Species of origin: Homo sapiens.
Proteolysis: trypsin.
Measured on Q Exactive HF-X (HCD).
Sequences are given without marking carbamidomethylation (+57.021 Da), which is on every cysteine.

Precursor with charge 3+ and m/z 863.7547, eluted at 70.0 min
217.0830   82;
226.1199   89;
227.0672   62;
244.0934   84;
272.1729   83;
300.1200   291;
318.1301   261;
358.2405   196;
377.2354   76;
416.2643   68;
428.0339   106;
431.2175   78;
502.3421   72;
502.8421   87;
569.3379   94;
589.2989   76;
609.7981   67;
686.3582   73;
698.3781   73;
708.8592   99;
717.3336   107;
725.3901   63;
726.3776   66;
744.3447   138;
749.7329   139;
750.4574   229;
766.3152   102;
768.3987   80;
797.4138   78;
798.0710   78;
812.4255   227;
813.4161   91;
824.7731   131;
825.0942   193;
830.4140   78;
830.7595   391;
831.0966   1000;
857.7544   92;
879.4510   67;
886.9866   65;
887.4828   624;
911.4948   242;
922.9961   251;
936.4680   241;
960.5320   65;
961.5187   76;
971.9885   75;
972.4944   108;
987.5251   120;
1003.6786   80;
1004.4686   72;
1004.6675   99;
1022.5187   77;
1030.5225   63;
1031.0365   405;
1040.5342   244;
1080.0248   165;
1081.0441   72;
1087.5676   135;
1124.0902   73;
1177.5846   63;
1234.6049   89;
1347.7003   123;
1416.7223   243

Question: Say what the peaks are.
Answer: 569.3379 -> y5, 698.3781 -> y6 +E, 812.4255 -> y7 +N, 911.4948 -> y8 +V, 1040.5342 -> y9 +E, 1177.5846 -> y10 +H, 589.2989 -> y10^2, 1234.6049 -> y11 +G, 1347.7003 -> y12 +L, 936.4680 -> y16^2, 971.9885 -> y17^2 +A, 1080.0248 -> y19^2 +SE, 318.1301 -> b3 +TSE, 431.2175 -> b4 +L, 1022.5187 -> y9-H2O, 1416.7223 -> y13-H3PO4, 708.8592 -> y13-H3PO4^2, 887.4828 -> y16-H3PO4^2, 922.9961 -> y17-H3PO4^2, 987.5251 -> y18-H3PO4^2, 1031.0365 -> y19-H3PO4^2, 1087.5676 -> y20-H3PO4^2, 300.1200 -> b3-H2O, 726.3776 -> b14-H3PO4^2, 831.0966 -> p-H3PO4^3, 857.7544 -> p-H2O^3, 217.0830 -> int(SE), 226.1199 -> int(PQ), 244.0934 -> int(NE), 358.2405 -> int(PQK(+4)), 972.4944 -> y17^2 M+1

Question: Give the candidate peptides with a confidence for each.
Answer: TSELSEAPQK(+4)S(ph)LGHEVNELTSSR(+6)
Conf.: confident, 99%
Other candidates: none in contention